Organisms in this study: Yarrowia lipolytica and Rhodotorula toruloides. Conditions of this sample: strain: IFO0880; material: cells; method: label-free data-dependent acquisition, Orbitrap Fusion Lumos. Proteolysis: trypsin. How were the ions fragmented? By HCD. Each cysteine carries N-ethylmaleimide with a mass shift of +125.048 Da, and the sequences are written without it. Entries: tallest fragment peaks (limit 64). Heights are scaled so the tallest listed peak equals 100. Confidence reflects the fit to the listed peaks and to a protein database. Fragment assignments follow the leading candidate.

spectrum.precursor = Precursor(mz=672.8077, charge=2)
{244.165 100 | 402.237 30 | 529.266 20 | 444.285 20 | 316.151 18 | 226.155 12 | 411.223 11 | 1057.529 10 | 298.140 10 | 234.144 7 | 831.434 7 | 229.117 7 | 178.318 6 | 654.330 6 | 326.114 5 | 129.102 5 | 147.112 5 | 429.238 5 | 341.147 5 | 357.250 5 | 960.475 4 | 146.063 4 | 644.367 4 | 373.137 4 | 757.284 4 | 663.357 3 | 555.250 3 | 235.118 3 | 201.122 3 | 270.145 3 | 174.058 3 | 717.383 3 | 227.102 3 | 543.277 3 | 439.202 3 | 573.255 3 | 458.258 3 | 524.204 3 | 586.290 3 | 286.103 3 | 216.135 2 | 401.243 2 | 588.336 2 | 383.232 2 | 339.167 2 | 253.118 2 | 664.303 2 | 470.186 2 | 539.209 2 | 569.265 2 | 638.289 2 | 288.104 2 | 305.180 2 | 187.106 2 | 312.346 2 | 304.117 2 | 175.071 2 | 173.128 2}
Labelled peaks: [(129.102, "y1-H2O"), (146.063, "a1"), (147.112, "y1"), (174.058, "b1"), (216.135, "y2-H2O"), (234.144, "y2"), (288.104, "b2"), (298.140, "int(ESV-H2O)"), (305.180, "y3"), (316.151, "int(ESV)"), (341.147, "int(NPE)"), (373.137, "int(ENE)"), (402.237, "y4"), (529.266, "y10++"), (586.290, "y11++"), (588.336, "y6"), (664.303, "parent-NH3++"), (717.383, "y7"), (757.284, "b6"), (831.434, "y8"), (960.475, "y9"), (1057.529, "y10")]
Putative IDs:
1. [Acetyl]-MNPENESVPASK | confident, 99%
Mods: acetylation on the N-terminus; Elemental formula: C55H89N15O22S; Monoisotopic mass: 1343.6027 Da; Mass error: -1.4 ppm; Explained intensity: 38%; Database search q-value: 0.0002; Residues the ladder does not order: S7-V8